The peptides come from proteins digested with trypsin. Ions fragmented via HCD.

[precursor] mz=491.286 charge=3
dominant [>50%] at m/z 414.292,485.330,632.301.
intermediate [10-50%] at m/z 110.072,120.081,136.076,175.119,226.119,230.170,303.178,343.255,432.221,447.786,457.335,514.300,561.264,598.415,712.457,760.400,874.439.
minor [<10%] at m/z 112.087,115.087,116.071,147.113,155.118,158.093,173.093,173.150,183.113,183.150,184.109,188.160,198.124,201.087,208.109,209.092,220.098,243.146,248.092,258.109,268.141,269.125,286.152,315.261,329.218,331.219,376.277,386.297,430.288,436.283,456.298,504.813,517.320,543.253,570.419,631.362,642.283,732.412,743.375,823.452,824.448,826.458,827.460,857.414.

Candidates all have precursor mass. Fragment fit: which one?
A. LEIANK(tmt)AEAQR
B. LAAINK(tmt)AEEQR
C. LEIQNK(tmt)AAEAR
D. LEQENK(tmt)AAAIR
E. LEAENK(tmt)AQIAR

B
Matched ions (b and y): 2 for A, 6 for B, 1 for C, 1 for D and 1 for E.

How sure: firm
Marked peaks:
immonium R-NH3: 112.087
y1-NH3: 158.093
y1: 175.119
tag ion: 230.170
y2-NH3: 286.152
y2: 303.178
y3: 432.221
b7-NH3²⁺: 447.786
b7²⁺: 456.298
y4-H2O: 543.253
y4: 561.264
y5: 632.301